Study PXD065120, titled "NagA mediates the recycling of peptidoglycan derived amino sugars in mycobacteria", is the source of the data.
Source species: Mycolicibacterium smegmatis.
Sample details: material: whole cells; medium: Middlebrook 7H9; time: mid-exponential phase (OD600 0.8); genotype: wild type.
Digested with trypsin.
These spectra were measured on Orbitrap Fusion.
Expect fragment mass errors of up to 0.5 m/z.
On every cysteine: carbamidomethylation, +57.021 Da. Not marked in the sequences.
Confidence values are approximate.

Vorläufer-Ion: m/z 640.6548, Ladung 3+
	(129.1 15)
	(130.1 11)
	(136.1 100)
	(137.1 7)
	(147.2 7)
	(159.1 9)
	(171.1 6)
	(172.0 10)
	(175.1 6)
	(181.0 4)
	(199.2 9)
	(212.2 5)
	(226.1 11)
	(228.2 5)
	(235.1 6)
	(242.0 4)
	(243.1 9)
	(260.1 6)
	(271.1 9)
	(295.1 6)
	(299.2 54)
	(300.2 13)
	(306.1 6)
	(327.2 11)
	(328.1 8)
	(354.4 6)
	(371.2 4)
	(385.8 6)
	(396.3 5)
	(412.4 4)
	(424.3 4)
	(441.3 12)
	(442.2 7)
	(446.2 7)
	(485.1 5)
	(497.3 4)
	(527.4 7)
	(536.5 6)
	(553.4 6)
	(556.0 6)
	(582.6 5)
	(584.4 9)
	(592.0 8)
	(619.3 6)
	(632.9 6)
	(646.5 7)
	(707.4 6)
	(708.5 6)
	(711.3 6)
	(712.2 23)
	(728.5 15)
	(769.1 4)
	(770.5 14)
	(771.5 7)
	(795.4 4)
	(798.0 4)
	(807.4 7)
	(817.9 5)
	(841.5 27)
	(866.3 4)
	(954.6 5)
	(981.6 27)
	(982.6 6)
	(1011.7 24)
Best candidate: YYGDPTNKPNPNLGEIK
Confidence: very strong
Calculated monoisotopic mass: 1918.9425 Da
Bond coverage: 7 of 16
Organism: Mycolicibacterium smegmatis
Measured neutral mass: 1918.943 Da
Residues whose order the peaks leave open: D4-K8, P9-N10, P11-L13, G14-E15
Peak labels: 147.2 y1 +K | 260.1 y2 +I | 446.2 y4 +GE | 770.5 y7 +PNL | 981.6 y9 +PN | 769.1 y14++ | 327.2 b2 +YY | 129.1 y1-H2O | 243.1 y2-NH3 | 299.2 a2 | 136.1 imm. Y | 771.5 y7 isotope | 982.6 y9 isotope